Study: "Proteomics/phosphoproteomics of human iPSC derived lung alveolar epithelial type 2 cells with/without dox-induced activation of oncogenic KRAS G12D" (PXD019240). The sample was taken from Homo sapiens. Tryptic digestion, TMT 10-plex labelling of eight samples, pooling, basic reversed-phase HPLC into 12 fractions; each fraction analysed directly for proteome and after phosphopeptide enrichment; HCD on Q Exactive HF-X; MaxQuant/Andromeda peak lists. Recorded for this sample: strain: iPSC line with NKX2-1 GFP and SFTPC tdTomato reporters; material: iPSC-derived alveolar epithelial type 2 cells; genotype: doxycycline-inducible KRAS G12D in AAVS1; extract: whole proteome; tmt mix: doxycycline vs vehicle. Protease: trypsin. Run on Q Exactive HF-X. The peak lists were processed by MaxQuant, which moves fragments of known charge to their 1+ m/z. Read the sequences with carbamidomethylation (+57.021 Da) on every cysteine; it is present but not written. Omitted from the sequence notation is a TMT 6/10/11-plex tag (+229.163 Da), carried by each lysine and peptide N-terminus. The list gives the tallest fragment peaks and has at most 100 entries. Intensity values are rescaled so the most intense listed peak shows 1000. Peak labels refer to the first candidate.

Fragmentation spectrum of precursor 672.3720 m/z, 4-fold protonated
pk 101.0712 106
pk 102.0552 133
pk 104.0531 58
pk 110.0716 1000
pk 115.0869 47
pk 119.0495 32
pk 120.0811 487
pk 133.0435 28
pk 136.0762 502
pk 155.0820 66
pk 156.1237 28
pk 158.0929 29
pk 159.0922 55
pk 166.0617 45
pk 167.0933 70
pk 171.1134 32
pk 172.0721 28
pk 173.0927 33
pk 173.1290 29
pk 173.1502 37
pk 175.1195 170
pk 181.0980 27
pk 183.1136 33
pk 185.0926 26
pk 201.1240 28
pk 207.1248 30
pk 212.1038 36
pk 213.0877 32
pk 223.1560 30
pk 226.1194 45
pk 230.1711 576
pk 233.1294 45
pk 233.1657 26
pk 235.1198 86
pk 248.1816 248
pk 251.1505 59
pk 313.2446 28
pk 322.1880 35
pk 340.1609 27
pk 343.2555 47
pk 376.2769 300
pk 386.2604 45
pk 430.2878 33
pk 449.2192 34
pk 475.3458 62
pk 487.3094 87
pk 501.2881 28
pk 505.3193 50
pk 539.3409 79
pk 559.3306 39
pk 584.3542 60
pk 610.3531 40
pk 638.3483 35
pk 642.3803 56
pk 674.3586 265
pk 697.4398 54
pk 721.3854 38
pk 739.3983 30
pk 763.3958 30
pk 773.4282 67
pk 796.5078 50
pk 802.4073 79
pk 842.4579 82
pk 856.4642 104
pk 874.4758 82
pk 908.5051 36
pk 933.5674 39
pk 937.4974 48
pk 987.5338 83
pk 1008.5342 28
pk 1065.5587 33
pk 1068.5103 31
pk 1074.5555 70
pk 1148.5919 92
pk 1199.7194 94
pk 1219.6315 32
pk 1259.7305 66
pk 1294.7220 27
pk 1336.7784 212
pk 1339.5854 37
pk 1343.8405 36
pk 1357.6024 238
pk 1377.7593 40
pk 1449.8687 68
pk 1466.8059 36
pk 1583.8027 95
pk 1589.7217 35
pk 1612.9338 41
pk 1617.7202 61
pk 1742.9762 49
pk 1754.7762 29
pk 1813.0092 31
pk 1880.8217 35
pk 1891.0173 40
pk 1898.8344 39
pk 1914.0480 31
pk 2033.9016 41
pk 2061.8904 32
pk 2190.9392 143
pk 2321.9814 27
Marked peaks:
ion	m/z
y1 +K	376.2769
y2 +E	505.3193
y3 +H	642.3803
y5 +AE	842.4579
y6 +K	1199.7194
y7 +H	1336.7784
y8 +I	1449.8687
y9 +Y	1612.9338
y11 +AE	1813.0092
y12 +T	1914.0480
b2 +SL	430.2878
b3 +E	559.3306
b4 +D	674.3586
b5 +V	773.4282
b6 +T	874.4758
b8 +AE	1074.5555
y2-H2O	487.3094
b6-H2O	856.4642
immonium E	102.0552
immonium H	110.0716
immonium Y	136.0762
tag ion	230.1711
Best match: SLEDVTAEYIHKAEHEK, probability 0.98
Chemical formula: C111[13C]12H195N26[15N]3O37
Calculated mass: 2685.4582 Da
Precursor error: +0.2 ppm
Explained intensity: 47%
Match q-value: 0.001
Organism: Homo sapiens
Residues the ladder does not order: S1-L2, A7-E8, A13-E14